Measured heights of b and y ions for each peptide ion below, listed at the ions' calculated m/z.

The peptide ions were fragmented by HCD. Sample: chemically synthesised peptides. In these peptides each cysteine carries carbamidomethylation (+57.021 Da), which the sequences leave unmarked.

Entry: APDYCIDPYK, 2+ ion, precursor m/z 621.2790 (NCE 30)
147.113: 0.208 = y1
169.097: 0.233 = b2
284.124: 0.198 = b3
310.176: 0.085 = y2
407.229: 0.796 = y3
447.187: 0.073 = b4
479.721: 0.015 = y7(2+)
522.256: 0.130 = y4
585.760: 1.000 = y9(2+)
607.218: 0.039 = b5
635.340: 0.088 = y5
795.371: 0.216 = y6
835.329: 0.185 = b7
958.434: 0.194 = y7
1073.461: 0.311 = y8
1170.514: 0.044 = y9

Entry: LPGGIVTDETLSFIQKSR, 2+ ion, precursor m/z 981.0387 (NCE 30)
175.119: 0.046 = y1
211.144: 0.058 = b2
262.151: 0.075 = y2
268.166: 0.017 = b3
325.187: 0.387 = b4
390.246: 0.080 = y3
438.271: 0.262 = b5
518.305: 0.131 = y4
537.340: 0.207 = b6
604.835: 0.008 = y10(2+)
631.389: 0.070 = y5
638.387: 0.026 = b7
662.349: 0.012 = y11(2+)
712.873: 0.038 = y12(2+)
753.414: 0.119 = b8
762.407: 0.110 = y13(2+)
778.457: 0.079 = y6
818.949: 0.037 = y14(2+)
847.460: 0.075 = y15(2+)
865.489: 0.215 = y7
875.970: 0.199 = y16(2+)
882.457: 0.043 = b9
924.497: 1.000 = y17(2+)
978.573: 0.121 = y8
983.504: 0.042 = b10
1079.621: 0.163 = y9
1096.589: 0.033 = b11
1183.620: 0.010 = b12
1208.663: 0.199 = y10
1323.690: 0.195 = y11
1330.689: 0.019 = b13
1424.738: 0.456 = y12
1443.773: 0.015 = b14
1523.806: 0.301 = y13
1571.832: 0.008 = b15
1636.891: 0.019 = y14
1693.912: 0.012 = y15
1750.933: 0.093 = y16
1847.986: 0.009 = y17

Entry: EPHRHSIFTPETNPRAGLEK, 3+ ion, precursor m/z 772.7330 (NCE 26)
147.113: 0.299 = y1
372.680: 0.216 = b6(2+)
429.222: 0.159 = b7(2+)
493.275: 0.138 = y9(2+)
502.757: 0.273 = b8(2+)
553.281: 0.557 = b9(2+)
606.323: 1.000 = y11(2+)
656.846: 0.246 = y12(2+)
657.322: 0.308 = b5
730.381: 0.388 = y13(2+)
770.452: 0.184 = y7
985.543: 0.185 = y9
1004.506: 0.200 = b8
1021.022: 0.182 = b18(2+)
1085.543: 0.235 = b19(2+)
1105.554: 0.212 = b9
1211.638: 0.778 = y11

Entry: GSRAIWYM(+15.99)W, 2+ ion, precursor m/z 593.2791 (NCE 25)
205.097: 0.649 = y1
301.162: 0.045 = b3
336.185: 0.009 = b6(2+)
352.133: 0.669 = y2
372.199: 0.042 = b4
417.716: 0.213 = b7(2+)
485.283: 0.558 = b5
491.234: 0.485 = b8(2+)
515.196: 0.231 = y3
671.362: 0.569 = b6
701.275: 0.150 = y4
814.359: 0.007 = y5
834.426: 0.859 = b7
981.461: 1.000 = b8
1041.497: 0.006 = y7

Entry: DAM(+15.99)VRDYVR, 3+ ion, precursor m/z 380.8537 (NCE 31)
175.119: 0.564 = y1
187.071: 0.106 = b2
274.187: 0.133 = y2
334.107: 0.018 = b3
354.693: 0.271 = y5(2+)
404.227: 1.000 = y6(2+)
437.251: 0.504 = y3
477.745: 0.508 = y7(2+)
513.263: 0.162 = y8(2+)
552.278: 0.239 = y4

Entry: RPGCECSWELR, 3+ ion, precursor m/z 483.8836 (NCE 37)
175.119: 1.000 = y1
254.161: 0.459 = b2
288.203: 0.546 = y2
311.183: 0.179 = b3
417.246: 0.686 = y3
471.213: 0.389 = b4
600.256: 0.466 = b5
603.325: 0.668 = y4
690.357: 0.580 = y5
760.286: 0.037 = b6
847.319: 0.060 = b7
850.388: 0.119 = y6

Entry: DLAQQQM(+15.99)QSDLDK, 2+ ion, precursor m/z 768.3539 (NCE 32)
147.113: 0.189 = y1
229.118: 1.000 = b2
262.140: 0.380 = y2
300.155: 0.388 = b3
375.224: 0.237 = y3
428.214: 0.147 = b4
490.251: 0.223 = y4
490.721: 0.041 = y8(2+)
554.751: 0.078 = y9(2+)
556.273: 0.101 = b5
577.283: 0.413 = y5
618.780: 0.089 = y10(2+)
654.298: 0.101 = y11(2+)
684.331: 0.061 = b6
705.341: 0.264 = y6
831.367: 0.017 = b7
852.377: 0.385 = y7
980.435: 0.329 = y8
1108.494: 0.417 = y9
1236.552: 0.134 = y10
1307.590: 0.127 = y11

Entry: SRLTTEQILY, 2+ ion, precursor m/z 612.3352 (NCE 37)
182.081: 0.161 = y1
244.140: 0.021 = b2
280.164: 0.002 = b5(2+)
295.165: 0.118 = y2
344.685: 0.035 = b6(2+)
357.224: 0.015 = b3
408.714: 0.020 = b7(2+)
458.272: 0.052 = b4
465.256: 0.010 = b8(2+)
559.320: 0.090 = b5
688.362: 0.408 = b6
816.421: 1.000 = b7
929.505: 0.322 = b8
1042.589: 0.048 = b9

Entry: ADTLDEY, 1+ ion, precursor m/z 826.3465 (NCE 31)
182.081: 0.038 = y1
187.071: 0.053 = b2
288.119: 1.000 = b3
311.124: 0.070 = y2
401.203: 0.191 = b4
426.151: 0.098 = y3
516.230: 0.369 = b5
539.235: 0.086 = y4
640.282: 0.050 = y5
645.273: 0.345 = b6

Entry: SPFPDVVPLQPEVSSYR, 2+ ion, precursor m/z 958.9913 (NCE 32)
175.119: 0.025 = y1
185.092: 0.200 = b2
332.160: 0.128 = b3
338.182: 0.011 = y2
425.214: 0.014 = y3
429.213: 0.018 = b4
483.238: 0.002 = y8(2+)
512.246: 0.036 = y4
544.240: 0.057 = b5
588.306: 0.039 = y10(2+)
611.315: 0.054 = y5
637.841: 0.015 = y11(2+)
643.309: 0.109 = b6
740.357: 0.010 = y6
742.377: 0.080 = b7
793.415: 0.018 = y14(2+)
837.410: 0.252 = y7
839.430: 0.017 = b8
866.949: 0.007 = y15(2+)
952.514: 0.003 = b9
965.469: 0.050 = y8
1078.553: 0.030 = y9
1080.572: 0.012 = b10
1175.605: 1.000 = y10
1177.625: 0.133 = b11
1274.674: 0.177 = y11
1373.742: 0.055 = y12
1488.769: 0.036 = y13
1585.822: 0.164 = y14
1732.891: 0.028 = y15

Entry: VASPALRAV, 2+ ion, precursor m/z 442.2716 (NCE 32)
118.086: 0.017 = y1
171.113: 0.537 = b2
189.123: 0.010 = y2
258.145: 0.103 = b3
265.176: 0.004 = y5(2+)
313.703: 1.000 = y6(2+)
345.224: 0.071 = y3
348.214: 0.132 = b7(2+)
357.219: 0.100 = y7(2+)
383.732: 0.057 = b8(2+)
458.309: 0.322 = y4
529.346: 0.676 = y5
626.398: 0.917 = y6
695.420: 0.026 = b7
713.430: 0.666 = y7
766.457: 0.028 = b8
784.468: 0.312 = y8

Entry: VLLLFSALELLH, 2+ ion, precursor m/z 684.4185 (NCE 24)
156.077: 0.205 = y1
213.160: 0.709 = b2
269.161: 0.059 = y2
326.244: 0.763 = b3
382.245: 0.080 = y3
439.328: 0.238 = b4
465.258: 0.052 = y8(2+)
511.287: 0.122 = y4
521.800: 0.040 = y9(2+)
578.342: 0.116 = y10(2+)
586.396: 0.110 = b5
624.372: 0.164 = y5
695.409: 0.127 = y6
782.441: 0.664 = y7
929.509: 1.000 = y8
1042.593: 0.548 = y9
1155.677: 0.408 = y10

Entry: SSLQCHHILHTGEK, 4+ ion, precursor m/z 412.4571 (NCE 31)
147.113: 0.675 = y1
175.071: 0.725 = b2
217.616: 0.058 = y4(2+)
276.155: 0.130 = y2
286.145: 0.227 = y5(2+)
312.175: 0.054 = y8(3+)
333.177: 0.473 = y3
342.687: 0.097 = y6(2+)
357.861: 0.024 = y9(3+)
399.229: 0.102 = y7(2+)
405.201: 0.104 = b10(3+)
411.205: 0.177 = y10(3+)
416.214: 0.152 = b4
425.685: 0.018 = b7(2+)
434.225: 1.000 = y4
453.891: 0.132 = y11(3+)
467.759: 0.465 = y8(2+)
491.586: 0.331 = y12(3+)
520.596: 0.228 = y13(3+)
536.288: 0.451 = y9(2+)
571.283: 0.761 = y5
607.298: 0.422 = b10(2+)
616.304: 0.824 = y10(2+)
680.333: 0.422 = y11(2+)
684.367: 0.856 = y6
736.875: 0.071 = y12(2+)
797.452: 0.397 = y7
850.362: 0.028 = b7
934.510: 0.390 = y8
963.447: 0.018 = b8
1071.569: 0.060 = y9

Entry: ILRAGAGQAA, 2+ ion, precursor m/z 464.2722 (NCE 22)
161.092: 0.447 = y2
227.175: 0.073 = b2
289.151: 0.016 = y3
320.200: 0.009 = b7(2+)
346.172: 0.024 = y4
383.277: 0.066 = b3
384.230: 0.819 = b8(2+)
407.730: 0.007 = y9(2+)
417.209: 0.010 = y5
419.748: 1.000 = b9(2+)
454.314: 0.032 = b4
474.231: 0.012 = y6
511.335: 0.026 = b5
545.268: 0.028 = y7
582.372: 0.081 = b6
639.394: 0.068 = b7
701.369: 0.099 = y8
767.452: 0.489 = b8
814.453: 0.025 = y9
838.489: 0.031 = b9